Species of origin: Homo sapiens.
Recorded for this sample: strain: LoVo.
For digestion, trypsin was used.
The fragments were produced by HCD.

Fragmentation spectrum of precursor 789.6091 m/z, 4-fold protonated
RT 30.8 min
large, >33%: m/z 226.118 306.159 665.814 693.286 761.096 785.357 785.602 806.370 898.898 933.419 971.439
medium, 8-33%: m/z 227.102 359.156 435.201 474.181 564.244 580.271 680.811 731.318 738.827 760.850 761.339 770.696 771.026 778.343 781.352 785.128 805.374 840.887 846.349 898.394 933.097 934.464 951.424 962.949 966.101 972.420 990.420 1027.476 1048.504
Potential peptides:
#1 DKDDKEDEKEKDAGNFDQNKLEEEMR [confident]
Mass error: +2.4 ppm
Observed mass: 3154.407 Da
Peak labels:
y_6 806.370
parent-NH3++++ iso1 785.602
parent-NH3++++ 785.357
y_5 693.286
y_2 306.159
y_15++ iso1 898.898
b_2-H2O 226.118
y_25++++ iso1 761.096
y_24+++ 971.439
b_7 846.349
y_15++ 898.394
b_17++ 990.420
y_4 564.244
y_14++ 840.887
y_9-NH3++ 580.271
y_7 934.464
y_19+++ iso1 771.026
b_4 474.181
y_13++ 805.374
y_3 435.201
b_3 359.156
b_11++ 680.811
y_25++++ 760.850
y_23+++ 933.097
y_8 1048.504
b_2-NH3 227.102
y_19+++ 770.696
b_6 731.318